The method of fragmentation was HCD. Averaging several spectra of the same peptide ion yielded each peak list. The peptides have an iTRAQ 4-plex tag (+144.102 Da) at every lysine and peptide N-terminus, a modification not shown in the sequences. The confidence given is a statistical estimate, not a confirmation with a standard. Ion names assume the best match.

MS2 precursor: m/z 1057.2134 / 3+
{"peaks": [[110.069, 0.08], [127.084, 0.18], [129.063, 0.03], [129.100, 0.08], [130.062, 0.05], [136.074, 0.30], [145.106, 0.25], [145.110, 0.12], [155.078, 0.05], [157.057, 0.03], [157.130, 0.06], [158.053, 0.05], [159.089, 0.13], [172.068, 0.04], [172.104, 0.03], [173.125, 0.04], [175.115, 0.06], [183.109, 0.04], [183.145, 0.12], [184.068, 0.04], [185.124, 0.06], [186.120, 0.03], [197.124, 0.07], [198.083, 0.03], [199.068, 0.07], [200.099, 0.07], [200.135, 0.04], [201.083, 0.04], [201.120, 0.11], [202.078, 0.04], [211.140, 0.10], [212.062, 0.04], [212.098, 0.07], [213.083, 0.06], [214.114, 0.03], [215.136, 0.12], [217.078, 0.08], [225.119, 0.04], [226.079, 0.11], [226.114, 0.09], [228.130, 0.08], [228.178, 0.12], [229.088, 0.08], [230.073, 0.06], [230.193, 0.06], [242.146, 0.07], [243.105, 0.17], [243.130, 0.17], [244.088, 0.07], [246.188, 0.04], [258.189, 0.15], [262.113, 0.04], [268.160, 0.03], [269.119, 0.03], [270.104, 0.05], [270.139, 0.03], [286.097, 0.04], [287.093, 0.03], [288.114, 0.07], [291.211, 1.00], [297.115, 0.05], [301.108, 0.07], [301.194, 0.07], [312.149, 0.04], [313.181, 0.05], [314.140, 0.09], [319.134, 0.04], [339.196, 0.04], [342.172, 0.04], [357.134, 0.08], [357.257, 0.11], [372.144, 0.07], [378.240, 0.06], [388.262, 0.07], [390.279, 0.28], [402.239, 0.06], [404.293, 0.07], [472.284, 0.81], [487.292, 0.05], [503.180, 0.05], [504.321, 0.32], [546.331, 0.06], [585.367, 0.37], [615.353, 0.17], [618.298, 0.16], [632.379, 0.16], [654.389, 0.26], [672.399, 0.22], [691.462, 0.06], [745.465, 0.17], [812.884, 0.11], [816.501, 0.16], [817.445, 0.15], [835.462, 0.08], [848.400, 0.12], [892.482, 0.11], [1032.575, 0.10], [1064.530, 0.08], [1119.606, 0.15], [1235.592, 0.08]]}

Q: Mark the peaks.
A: y1 = 291.211, y2 = 390.279, y3 = 504.321, y4 = 632.379, y5 = 745.465, y6 = 816.501, y8 = 1032.575, y9 = 1119.606, b1 = 258.189, b2 = 357.257, b3 = 472.284, b4 = 585.367, b5 = 672.399, b6 = 835.462, b7 = 892.482, b9 = 1064.530, b11 = 1235.592, y3-NH3 = 487.292, y4-NH3 = 615.353, b5-H2O = 654.389, b6-H2O = 817.445, a1 = 230.193, internal AI-CO = 157.130, internal NG = 172.068, internal QA-CO = 172.104, internal IS-CO = 173.125, internal IS-H2O = 183.109, internal AI = 185.124, internal NV-CO = 186.120, internal SE-H2O = 199.068, internal QA = 200.099, internal EA = 201.083, internal IS = 201.120, internal DN-CO = 202.078, internal NV = 214.114, internal IE-CO = 215.136, internal SE = 217.078, internal IE-H2O = 225.119, internal DN = 230.073, internal LQ = 242.146, internal NQ = 243.105, internal IE = 243.130, internal FN = 262.113, internal SEA-H2O = 270.104, internal GDN = 287.093, internal SEA = 288.114, internal QAI = 313.181, internal NQA = 314.140, internal NGF = 319.134, internal QNV = 342.172, Imm-Y = 136.074, tag ion = 145.110

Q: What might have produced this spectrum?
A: IVDISYGGDNGFNQAIELSSEALQNVK
Confidence: near certain

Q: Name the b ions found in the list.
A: b1, b2, b3, b4, b5, b6, b7, b9 and b11.

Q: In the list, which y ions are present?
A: y1, y2, y3, y4, y5, y6, y8 and y9.